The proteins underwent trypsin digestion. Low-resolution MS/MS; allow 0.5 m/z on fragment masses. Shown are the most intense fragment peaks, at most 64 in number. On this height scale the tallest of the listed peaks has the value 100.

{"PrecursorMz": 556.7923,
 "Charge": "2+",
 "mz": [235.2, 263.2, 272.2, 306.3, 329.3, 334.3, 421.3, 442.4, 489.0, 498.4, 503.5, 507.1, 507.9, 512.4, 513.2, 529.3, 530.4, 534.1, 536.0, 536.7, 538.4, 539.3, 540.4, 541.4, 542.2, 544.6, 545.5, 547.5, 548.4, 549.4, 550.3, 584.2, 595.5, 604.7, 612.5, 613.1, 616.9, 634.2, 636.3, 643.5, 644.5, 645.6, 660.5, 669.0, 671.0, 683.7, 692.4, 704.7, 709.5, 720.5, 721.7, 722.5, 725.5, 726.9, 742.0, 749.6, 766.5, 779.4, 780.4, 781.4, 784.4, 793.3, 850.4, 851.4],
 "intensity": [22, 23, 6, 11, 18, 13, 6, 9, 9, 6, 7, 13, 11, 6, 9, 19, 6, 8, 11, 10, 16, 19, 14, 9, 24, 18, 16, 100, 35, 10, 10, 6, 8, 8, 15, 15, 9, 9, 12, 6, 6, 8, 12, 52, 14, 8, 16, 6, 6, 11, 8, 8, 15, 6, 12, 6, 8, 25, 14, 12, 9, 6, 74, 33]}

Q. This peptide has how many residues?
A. The peptide is 10 residues long.

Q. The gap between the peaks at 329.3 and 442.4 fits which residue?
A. The gap amounts to 113.1; the matching residue is leucine or isoleucine (L/I) at residue mass 113.1.

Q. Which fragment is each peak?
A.
272.2,y2
329.3,y3
442.4,y4
529.3,y5
692.4,y6
779.4,y7
850.4,y8
263.2,b2
334.3,b3
421.3,b4
584.2,b5
784.4,b7
512.4,y5-17
766.5,b7-18
235.2,a2
547.5,parent-18^2+
530.4,y5 isotope
780.4,y7 isotope
851.4,y8 isotope

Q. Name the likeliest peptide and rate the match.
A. VYASYSLGPR
Match confidence: very high
Other possibilities: -

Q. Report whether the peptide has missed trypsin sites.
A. None present.

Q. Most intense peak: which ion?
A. The ion parent-18^2+ gives the peak at m/z 547.5; it corresponds to the whole peptide after loss of water.